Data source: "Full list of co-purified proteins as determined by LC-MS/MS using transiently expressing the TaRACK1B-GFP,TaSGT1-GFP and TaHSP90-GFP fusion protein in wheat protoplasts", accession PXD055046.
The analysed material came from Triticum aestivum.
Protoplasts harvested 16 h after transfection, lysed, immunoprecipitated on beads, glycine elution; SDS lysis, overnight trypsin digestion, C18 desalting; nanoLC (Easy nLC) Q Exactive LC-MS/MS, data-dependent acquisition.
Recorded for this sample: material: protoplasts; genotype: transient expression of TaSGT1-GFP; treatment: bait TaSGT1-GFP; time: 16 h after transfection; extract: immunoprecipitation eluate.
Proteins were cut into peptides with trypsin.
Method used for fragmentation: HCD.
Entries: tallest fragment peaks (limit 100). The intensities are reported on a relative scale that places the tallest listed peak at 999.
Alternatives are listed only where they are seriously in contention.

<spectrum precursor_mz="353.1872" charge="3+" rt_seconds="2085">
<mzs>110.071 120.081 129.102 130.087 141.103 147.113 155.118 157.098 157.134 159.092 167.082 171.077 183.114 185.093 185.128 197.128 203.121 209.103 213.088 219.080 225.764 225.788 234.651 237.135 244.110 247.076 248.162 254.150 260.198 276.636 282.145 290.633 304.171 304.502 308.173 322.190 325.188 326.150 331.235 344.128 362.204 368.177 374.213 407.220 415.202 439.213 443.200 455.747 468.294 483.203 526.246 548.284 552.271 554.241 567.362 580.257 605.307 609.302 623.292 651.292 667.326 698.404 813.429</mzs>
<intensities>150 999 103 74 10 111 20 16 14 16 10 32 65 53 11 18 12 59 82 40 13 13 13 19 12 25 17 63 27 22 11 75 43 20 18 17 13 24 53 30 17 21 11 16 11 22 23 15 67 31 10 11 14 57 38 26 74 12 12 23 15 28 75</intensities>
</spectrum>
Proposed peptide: FPDMVHALK
ID confidence: firm
Modified residues: none
Molecular formula: C49H76N12O12S
Intensity explained: 75%
Bonds covered: 8 of 8
Residues the ladder does not order: none
Fragment matches: 110.07 imm(H); 120.08 imm(F); 129.10 y1-H2O+; 130.09 y1-NH3+; 147.11 y1+; 157.13 AL-CO internal; 185.09 PD-CO internal; 185.13 AL internal; 209.10 HA internal; 213.09 PD internal; 219.08 DM-CO internal; 234.65 y4++; 237.14 VH internal; 247.08 DM internal; 260.20 y2+; 308.17 VHA internal; 322.19 HAL internal; 331.24 y3+; 344.13 PDM internal; 368.18 MVH internal; 407.22 y7++; 439.21 MVHA internal; 443.20 PDMV internal; 455.75 y8++; 468.29 y4+; 483.20 DMVH internal; 567.36 y5+; 580.26 PDMVH internal; 651.29 PDMVHA internal; 698.40 y6+; 813.43 y7+